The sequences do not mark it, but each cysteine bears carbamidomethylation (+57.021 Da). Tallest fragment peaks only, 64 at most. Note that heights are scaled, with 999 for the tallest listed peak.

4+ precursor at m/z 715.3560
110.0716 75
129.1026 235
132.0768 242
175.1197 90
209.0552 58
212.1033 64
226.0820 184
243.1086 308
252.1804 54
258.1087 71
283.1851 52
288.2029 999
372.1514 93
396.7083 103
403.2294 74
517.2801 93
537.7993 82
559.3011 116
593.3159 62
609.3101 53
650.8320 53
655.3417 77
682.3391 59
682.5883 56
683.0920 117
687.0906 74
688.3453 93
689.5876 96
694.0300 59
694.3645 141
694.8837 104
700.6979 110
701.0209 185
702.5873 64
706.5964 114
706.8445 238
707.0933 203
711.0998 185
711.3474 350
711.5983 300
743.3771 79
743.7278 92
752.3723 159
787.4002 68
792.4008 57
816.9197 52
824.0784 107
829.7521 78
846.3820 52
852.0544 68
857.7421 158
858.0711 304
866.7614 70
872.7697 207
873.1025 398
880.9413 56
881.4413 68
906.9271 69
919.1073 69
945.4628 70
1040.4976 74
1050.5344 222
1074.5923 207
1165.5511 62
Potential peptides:
1. NQEQMKPLEEKQEEERSKVDDLR (very strong, 99%)
Mods: none
Chemical formula: C117H196N36O45S
Calculated monoisotopic mass: 2857.3876 Da
Mass error: +2.5 ppm
Explained intensity: 52%
Bond coverage: 11 of 22
Source protein: 26S proteasome regulatory subunit 4 (PSMC1, P62191)
Protein positions: 81-103
Taxon: Homo sapiens
Peak annotations: 175.1197 -> y1, 288.2029 -> y2, 403.2294 -> y3, 559.3011 -> y9^2, 688.3453 -> y11^2, 752.3723 -> y12^2, 880.9413 -> y14^2, 945.4628 -> y15^2, 1050.5344 -> y17^2, 829.7521 -> y20^3, 872.7697 -> y21^3, 243.1086 -> b2, 372.1514 -> b3, 857.7421 -> b21^3, 226.0820 -> b2-17, 711.0998 -> precursor-17^4, 711.3474 -> precursor-17^4 iso1, 711.5983 -> precursor-17^4 iso2, 858.0711 -> b21^3 iso1, 873.1025 -> y21^3 iso1, 881.4413 -> y14^2 iso1

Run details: Source organism: Homo sapiens. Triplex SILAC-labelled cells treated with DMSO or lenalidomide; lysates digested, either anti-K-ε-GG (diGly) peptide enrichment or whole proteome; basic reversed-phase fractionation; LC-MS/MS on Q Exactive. Protease for the digest: trypsin. Peptide fragmentation: HCD.